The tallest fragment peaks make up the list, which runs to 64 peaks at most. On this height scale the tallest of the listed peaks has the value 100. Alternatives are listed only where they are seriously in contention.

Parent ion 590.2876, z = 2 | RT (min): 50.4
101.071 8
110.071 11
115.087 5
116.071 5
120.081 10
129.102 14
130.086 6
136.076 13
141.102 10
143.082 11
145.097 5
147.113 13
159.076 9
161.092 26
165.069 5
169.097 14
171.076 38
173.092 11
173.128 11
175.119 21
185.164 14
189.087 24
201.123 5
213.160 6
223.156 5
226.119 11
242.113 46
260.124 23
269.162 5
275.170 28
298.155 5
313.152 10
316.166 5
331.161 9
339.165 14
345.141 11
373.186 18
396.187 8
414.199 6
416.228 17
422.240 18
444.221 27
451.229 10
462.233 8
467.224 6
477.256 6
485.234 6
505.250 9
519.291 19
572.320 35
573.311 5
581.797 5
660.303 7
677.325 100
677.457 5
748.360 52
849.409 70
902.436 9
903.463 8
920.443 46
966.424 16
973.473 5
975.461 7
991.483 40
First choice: TSAATAPEFER
Probability correct: 99%
Not ruled out: none
Chemical formula: C50H78N14O19
Calculated monoisotopic mass: 1178.5568 Da
Precursor mass error: +3.3 ppm
Explained intensity: 62%
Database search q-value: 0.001
Peptide ends: one end was not made by the enzyme
Stretches of unproven order: T1-S2, P7-E8, F9-E10
Annotated peaks:
101.071 8 unassigned
110.071 11 unassigned
115.087 5 internal AA-CO
116.071 5 unassigned
120.081 10 immonium F
129.102 14 unassigned
130.086 6 unassigned
136.076 13 unassigned
141.102 10 internal AP-CO
143.082 11 internal AA
145.097 5 internal AT-CO
147.113 13 unassigned
159.076 9 internal SA
161.092 26 a2
165.069 5 unassigned
169.097 14 internal AP
171.076 38 b2-H2O
173.092 11 internal AT
173.128 11 unassigned
175.119 21 y1
185.164 14 unassigned
189.087 24 b2
201.123 5 unassigned
213.160 6 unassigned
223.156 5 unassigned
226.119 11 unassigned
242.113 46 b3-H2O
260.124 23 b3
269.162 5 unassigned
275.170 28 unassigned
298.155 5 unassigned
313.152 10 b4-H2O
316.166 5 unassigned
331.161 9 b4
339.165 14 y5(2+)
345.141 11 unassigned
373.186 18 unassigned
396.187 8 unassigned
414.199 6 b5-H2O
416.228 17 unassigned
422.240 18 unassigned
444.221 27 unassigned
451.229 10 y3
462.233 8 unassigned
467.224 6 unassigned
477.256 6 unassigned
485.234 6 b6-H2O
505.250 9 unassigned
519.291 19 unassigned
572.320 35 unassigned
573.311 5 unassigned
581.797 5 unassigned
660.303 7 y5-NH3
677.325 100 y5
677.457 5 unassigned
748.360 52 y6
849.409 70 y7
902.436 9 y8-H2O
903.463 8 unassigned
920.443 46 y8
966.424 16 unassigned
973.473 5 y9-H2O
975.461 7 unassigned
991.483 40 y9

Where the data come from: For digestion, trypsin was used. Precursor fragmentation: HCD.